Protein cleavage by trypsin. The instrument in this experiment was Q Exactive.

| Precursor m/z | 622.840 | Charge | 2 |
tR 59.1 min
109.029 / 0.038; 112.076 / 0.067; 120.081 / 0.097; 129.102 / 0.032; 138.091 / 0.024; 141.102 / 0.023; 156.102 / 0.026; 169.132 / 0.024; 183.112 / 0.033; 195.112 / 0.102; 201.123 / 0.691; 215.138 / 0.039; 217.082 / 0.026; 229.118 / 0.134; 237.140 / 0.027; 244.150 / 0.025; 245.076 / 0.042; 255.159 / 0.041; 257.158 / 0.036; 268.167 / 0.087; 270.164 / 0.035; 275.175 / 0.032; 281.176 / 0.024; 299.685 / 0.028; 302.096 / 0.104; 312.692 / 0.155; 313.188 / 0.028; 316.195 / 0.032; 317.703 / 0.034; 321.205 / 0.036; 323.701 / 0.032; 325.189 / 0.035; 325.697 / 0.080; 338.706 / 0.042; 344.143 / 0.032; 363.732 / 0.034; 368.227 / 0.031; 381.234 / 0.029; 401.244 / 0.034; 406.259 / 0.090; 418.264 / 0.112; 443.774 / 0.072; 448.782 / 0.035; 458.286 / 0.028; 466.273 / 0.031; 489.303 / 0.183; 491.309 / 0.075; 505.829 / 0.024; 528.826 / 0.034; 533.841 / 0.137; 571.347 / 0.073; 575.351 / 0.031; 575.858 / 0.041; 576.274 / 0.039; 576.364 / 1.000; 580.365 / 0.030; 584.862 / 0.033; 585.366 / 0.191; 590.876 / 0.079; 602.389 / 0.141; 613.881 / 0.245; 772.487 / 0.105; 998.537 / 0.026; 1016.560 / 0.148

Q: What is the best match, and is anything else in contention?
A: DIDEGILAGTLK
Confidence in the match: 99%

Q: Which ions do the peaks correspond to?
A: 418.264 (y4), 489.303 (y5), 602.389 (y6), 772.487 (y8), 1016.560 (y10), 229.118 (b2), 344.143 (b3), 129.102 (y1-18), 401.244 (y4-17), 585.366 (y6-17), 998.537 (y10-18), 201.123 (a2), 302.096 (int(DEG))

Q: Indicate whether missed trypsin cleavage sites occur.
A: Missed cleavages: none.

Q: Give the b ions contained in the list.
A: b2 and b3.